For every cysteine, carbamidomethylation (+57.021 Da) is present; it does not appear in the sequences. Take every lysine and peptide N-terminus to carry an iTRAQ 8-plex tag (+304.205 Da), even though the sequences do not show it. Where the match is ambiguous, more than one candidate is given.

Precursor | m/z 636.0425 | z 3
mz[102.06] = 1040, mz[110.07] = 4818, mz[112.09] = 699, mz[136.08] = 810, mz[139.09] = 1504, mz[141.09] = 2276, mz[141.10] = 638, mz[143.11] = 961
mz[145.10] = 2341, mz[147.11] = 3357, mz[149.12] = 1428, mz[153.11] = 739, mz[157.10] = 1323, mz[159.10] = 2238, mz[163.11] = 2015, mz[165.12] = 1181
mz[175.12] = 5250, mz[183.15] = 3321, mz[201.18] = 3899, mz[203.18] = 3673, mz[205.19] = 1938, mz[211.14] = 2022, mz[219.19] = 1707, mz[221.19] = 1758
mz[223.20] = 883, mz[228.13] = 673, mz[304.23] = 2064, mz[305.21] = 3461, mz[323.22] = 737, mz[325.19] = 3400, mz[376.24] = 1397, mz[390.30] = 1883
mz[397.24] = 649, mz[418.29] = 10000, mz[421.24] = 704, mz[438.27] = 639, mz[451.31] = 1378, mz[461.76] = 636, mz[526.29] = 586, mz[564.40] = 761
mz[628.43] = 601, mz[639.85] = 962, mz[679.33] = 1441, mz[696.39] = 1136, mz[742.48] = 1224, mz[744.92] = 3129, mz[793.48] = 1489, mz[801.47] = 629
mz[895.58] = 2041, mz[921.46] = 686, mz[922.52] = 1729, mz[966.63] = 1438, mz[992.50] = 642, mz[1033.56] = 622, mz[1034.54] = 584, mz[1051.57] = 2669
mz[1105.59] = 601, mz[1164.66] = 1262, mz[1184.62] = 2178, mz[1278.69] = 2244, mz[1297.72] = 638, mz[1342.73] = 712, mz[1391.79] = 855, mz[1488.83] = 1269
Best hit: LPLNIEEAKDR - very strong, 99%
Calculated monoisotopic mass: 1905.1145 Da
Precursor mass error: -4.6 ppm
Explained intensity: 40%
Residues the ladder does not order: A8-D10
Fragment assignments:
175.12	y1
793.48	y4
397.24	y4²⁺
922.52	y5
461.76	y5²⁺
1051.57	y6
526.29	y6²⁺
1164.66	y7
1278.69	y8
639.85	y8²⁺
1391.79	y9
696.39	y9²⁺
1488.83	y10
744.92	y10²⁺
418.29	b1
628.43	b3
742.48	b4
1033.56	y6-H2O
1034.54	y6-NH3
390.30	a1
325.19	internal-PLN
438.27	internal-PLNI
102.06	imm(E)
112.09	imm(R-NH3)

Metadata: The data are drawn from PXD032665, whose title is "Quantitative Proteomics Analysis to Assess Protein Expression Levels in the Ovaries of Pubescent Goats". This one is from Capra hircus. Experimental condition: strain: Anhui white goat; material: ovary; itraq mix: prepubertal and pubertal ovaries. Protease for the digest: trypsin. The instrument in this experiment was Q Exactive HF.